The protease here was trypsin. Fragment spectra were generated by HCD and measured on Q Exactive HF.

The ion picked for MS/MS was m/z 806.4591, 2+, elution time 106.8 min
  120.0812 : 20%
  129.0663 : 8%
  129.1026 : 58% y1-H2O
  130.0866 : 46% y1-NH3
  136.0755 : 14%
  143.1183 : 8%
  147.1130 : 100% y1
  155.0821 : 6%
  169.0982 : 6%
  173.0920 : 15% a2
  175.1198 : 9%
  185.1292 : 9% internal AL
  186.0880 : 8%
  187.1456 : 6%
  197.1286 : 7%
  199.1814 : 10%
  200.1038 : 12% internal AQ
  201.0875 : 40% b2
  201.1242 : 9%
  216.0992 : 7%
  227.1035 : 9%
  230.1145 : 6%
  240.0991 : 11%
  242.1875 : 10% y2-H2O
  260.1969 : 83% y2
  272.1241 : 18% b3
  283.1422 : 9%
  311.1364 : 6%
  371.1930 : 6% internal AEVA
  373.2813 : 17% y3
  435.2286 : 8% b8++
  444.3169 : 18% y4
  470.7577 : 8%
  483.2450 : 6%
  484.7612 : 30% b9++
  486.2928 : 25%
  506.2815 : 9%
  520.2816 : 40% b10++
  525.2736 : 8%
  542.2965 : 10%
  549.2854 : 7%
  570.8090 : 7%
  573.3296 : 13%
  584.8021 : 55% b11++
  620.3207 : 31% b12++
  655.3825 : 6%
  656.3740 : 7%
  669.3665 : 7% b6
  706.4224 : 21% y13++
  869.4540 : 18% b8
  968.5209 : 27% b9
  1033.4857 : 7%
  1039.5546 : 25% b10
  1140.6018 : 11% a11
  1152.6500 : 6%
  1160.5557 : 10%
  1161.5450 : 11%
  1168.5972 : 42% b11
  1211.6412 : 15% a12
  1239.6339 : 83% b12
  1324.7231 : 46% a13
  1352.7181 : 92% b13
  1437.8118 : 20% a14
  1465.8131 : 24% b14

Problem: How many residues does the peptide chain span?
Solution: The peptide is 15 residues long.

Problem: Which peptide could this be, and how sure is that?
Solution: AEAQIRAEVAEALIK
Certainty: 0.99

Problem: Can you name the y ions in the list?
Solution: y1, y2, y3, y4 and y13.